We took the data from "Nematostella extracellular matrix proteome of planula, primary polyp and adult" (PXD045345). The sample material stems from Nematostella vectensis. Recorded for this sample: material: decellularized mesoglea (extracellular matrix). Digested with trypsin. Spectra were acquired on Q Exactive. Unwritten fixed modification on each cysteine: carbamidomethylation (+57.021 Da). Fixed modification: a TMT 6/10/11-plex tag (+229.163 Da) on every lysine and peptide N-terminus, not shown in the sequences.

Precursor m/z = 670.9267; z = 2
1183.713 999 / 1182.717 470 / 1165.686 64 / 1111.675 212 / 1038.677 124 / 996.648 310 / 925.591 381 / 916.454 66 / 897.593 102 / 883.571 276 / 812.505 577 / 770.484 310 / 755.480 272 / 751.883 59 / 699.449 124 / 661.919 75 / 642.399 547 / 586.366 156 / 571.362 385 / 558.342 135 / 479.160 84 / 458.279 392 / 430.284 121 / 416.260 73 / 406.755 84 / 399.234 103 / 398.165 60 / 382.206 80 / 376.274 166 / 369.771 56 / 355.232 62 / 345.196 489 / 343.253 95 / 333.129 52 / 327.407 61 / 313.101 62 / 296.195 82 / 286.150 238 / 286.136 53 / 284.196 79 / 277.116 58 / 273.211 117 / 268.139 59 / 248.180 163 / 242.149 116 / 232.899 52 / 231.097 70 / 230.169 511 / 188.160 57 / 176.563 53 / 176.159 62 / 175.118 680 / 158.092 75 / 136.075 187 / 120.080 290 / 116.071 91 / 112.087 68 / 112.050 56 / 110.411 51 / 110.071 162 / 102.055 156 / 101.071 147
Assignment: DLLALGILQR
Confidence: 0.99
Mods: only the fixed ones; Theoretical neutral mass: 1339.8390 Da; Intensity explained: 59%; Backbone bonds with an ion: 9 of 9; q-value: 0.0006; From protein: Uncharacterized protein (NEMVEDRAFT_v1g243534, A7S8C3); Location: 298-307; Measured neutral mass: 1339.839 Da; Residues whose order the peaks leave open: none
Explained peaks: immonium Q 101.07, immonium R-NH3 112.09, y1-NH3 158.09, y1 175.12, whole tag 230.17, int LQ 242.15, int LGI 284.20, y2-NH3 286.15, b1 345.20, int ILQ 355.23, y3-NH3 399.23, y3 416.26, a2 430.28, b2 458.28, b3 571.36, y5 586.37, b4 642.40, p-H2O²⁺ 661.92, y6 699.45, b5 755.48, y7 770.48, b6 812.51, y8 883.57, a7 897.59, b7 925.59, y9 996.65, b8 1038.68